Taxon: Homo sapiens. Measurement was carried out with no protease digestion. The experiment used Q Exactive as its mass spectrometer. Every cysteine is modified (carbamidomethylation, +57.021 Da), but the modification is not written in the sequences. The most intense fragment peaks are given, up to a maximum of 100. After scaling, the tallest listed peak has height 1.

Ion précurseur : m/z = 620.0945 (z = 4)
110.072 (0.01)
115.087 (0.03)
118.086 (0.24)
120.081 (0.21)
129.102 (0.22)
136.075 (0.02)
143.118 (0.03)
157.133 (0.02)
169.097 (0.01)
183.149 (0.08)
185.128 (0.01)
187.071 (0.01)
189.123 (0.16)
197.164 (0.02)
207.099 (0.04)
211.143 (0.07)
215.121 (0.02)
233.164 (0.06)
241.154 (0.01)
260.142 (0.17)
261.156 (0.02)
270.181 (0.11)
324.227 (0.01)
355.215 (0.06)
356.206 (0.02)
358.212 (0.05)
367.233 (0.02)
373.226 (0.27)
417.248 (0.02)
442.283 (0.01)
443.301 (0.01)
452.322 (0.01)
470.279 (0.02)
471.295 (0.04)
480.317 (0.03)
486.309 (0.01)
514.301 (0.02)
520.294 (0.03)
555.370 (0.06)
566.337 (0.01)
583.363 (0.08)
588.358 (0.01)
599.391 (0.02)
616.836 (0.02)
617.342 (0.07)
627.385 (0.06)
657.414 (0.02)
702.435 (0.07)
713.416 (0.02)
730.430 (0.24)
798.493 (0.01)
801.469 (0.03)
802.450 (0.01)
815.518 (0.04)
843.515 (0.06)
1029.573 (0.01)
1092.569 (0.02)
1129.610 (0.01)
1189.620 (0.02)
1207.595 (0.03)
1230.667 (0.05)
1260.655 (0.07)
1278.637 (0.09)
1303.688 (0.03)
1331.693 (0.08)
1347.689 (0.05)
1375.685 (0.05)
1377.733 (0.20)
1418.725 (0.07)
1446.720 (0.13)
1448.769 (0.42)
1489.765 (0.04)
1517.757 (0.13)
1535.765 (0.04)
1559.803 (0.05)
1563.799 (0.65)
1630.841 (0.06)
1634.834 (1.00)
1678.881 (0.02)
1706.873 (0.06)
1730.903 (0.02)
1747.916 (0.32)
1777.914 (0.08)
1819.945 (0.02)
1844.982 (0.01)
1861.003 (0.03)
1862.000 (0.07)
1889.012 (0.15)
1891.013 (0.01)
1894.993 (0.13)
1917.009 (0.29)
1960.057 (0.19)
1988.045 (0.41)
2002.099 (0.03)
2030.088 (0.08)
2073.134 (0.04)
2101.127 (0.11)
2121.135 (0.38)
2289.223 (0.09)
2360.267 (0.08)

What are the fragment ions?
y1 +V: 118.086
y2 +A: 189.123
y11: 1129.610
y12 +T: 1230.667
y13 +F: 1377.733
y14 +A: 1448.769
y15 +D: 1563.799
y16 +A: 1634.834
y17 +I: 1747.916
y18 +F: 1894.993
b2 +MK: 260.142
b3 +L: 373.226
b4 +P: 470.279
b5 +I: 583.363
b6 +F: 730.430
b7 +I: 843.515
b9 +AD: 1029.573
b19: 2121.135
b21 +PA: 2289.223
b22 +A: 2360.267
y17-NH3: 1730.903
b3-H2O: 355.215
b5-NH3: 566.337
b12-NH3: 1331.693
a4: 442.283
a5: 555.370
a6: 702.435
a7: 815.518
int(IA-CO): 157.133
int(PA): 169.097
int(LP-CO): 183.149
int(IA): 185.128
int(AD): 187.071
int(LP): 211.143
int(LPI): 324.227
int(PIF): 358.212
int(KLPI): 452.322
int(LPIF): 471.295
F immonium: 120.081

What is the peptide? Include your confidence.
* MKLPIFIADAFTARAFRGNPAAV (confidence 0.99)

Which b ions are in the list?
b2, b3, b4, b5, b6, b7, b9, b19, b21 and b22.

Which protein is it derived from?
Phenazine biosynthesis-like domain-containing protein (PBLD, P30039), residues 1 to 23.

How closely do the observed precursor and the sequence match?
The mass error is +3.1 ppm, as the calculated m/z is 620.0926.